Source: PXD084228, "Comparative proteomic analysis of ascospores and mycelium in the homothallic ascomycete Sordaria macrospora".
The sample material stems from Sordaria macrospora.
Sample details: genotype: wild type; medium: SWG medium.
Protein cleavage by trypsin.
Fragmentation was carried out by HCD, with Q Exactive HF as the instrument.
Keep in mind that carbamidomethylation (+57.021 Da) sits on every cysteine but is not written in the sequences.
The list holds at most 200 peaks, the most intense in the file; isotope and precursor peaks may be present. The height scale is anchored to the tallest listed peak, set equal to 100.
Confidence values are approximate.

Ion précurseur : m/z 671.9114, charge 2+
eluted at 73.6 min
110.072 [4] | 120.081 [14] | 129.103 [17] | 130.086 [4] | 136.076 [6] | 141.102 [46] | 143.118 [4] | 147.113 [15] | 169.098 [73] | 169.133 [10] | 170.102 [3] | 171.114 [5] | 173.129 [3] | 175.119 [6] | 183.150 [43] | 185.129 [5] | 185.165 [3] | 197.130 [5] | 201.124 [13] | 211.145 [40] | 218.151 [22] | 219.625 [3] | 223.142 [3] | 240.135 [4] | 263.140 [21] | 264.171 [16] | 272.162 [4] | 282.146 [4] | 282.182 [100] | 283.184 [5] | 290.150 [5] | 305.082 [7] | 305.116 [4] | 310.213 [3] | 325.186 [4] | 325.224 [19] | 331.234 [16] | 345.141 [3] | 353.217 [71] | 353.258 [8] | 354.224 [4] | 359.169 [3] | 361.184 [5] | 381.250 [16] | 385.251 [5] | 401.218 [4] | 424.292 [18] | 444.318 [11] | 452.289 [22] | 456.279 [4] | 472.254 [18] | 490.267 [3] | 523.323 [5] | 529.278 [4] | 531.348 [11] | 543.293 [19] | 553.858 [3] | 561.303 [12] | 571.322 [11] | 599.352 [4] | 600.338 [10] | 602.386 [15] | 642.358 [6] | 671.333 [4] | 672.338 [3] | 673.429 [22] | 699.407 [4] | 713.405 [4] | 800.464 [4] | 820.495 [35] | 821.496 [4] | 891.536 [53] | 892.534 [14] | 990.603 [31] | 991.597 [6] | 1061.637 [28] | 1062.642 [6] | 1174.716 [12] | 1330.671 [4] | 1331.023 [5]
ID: APLAVAFAASLIAK [99%]
Mods: none; Elemental formula: C64H107N15O16; Monoisotopic mass: 1341.8020 Da; Precursor error: +4.6 ppm; Explained intensity: 76%; Bonds covered: 11 of 13; Taxon: Sordaria macrospora
Explained peaks: 120.08 immonium F, 129.10 y1-H2O, 130.09 y1-NH3, 141.10 a2, 143.12 AV-CO internal, 147.11 y1, 169.10 b2, 170.10 b2 13C, 171.11 AV internal, 183.15 PL-CO internal, 185.13 LA internal, 201.12 y2-NH3, 211.15 PL internal, 218.15 y2, 264.17 b3-H2O, 272.16 ASL internal, 282.18 b3, 283.18 b3 13C, 290.15 AFA internal, 325.22 a4, 331.23 y3, 353.22 b4, 354.22 b4 13C, 381.25 PLAV internal, 424.29 a5, 444.32 y4, 452.29 b5, 523.32 b6, 531.35 y5, 599.35 PLAVAF internal, 602.39 y6, 820.50 y8, 821.50 y8 13C, 891.54 y9, 892.53 y9 13C, 990.60 y10, 1061.64 y11, 1062.64 y11 13C, 1174.72 y12